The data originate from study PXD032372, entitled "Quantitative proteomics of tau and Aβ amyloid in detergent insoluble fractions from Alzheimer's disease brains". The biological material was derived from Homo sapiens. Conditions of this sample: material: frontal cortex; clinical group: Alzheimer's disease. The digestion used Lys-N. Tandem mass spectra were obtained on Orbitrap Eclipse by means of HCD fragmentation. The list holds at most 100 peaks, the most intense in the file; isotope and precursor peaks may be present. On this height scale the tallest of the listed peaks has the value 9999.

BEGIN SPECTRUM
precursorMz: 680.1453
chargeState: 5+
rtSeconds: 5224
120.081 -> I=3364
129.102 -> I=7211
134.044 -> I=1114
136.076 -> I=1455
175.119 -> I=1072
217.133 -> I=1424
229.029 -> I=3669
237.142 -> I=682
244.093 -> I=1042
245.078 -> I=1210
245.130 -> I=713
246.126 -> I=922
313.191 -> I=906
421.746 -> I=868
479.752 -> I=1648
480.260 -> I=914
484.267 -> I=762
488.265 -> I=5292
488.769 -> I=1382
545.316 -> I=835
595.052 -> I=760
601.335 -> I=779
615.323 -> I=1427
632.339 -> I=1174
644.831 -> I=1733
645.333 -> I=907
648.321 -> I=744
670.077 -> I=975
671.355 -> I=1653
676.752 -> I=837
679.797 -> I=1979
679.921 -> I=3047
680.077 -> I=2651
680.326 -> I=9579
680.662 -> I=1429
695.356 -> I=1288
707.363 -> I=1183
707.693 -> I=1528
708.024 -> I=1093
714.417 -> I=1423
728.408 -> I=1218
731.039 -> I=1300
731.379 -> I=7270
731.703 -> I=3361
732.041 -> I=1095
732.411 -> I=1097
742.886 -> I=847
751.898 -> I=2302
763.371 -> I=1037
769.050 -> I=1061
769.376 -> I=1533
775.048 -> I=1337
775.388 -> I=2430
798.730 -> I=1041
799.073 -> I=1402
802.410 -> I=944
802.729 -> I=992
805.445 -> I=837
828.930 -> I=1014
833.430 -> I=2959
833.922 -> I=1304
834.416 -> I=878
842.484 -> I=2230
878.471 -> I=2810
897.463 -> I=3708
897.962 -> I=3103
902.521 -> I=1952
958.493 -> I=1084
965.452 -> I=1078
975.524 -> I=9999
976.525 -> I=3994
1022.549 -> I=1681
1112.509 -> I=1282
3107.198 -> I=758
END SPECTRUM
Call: KC(+57.02)IGGVIFFHETLYQKDDNGVPFVRTIQD
How sure: high, 90%
Runners-up: none in contention
Mods: carbamidomethylation on C2
Formula: C154H234N40O45S
Matched intensity: 45%
Backbone bonds with an ion: 13 of 28
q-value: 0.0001
Protein match: Fructose-bisphosphate aldolase C (ALDOC, P09972)
Taxon: Homo sapiens
Neutral mass: 3395.690 Da
Fragment annotation:
134.044 y1
632.339 y5
878.471 y7
975.524 y8
488.265 y8(2+)
802.410 y14(2+)
615.323 b6
728.408 b7
1022.549 b9
644.831 b11(2+)
695.356 b12(2+)
751.898 b13(2+)
833.430 b14(2+)
897.463 b15(2+)
775.048 b20(3+)
244.093 y2-H2O
245.078 y2-NH3
958.493 y8-NH3
479.752 y8-NH3(2+)
742.886 b13-H2O(2+)
676.752 precursor-NH3(5+)
217.133 int PF-CO
245.130 int PF
120.081 F immonium
136.076 Y immonium
488.769 y8(2+) iso1
645.333 b11(2+) iso1
775.388 b20(3+) iso1
897.962 b15(2+) iso1
976.525 y8 iso1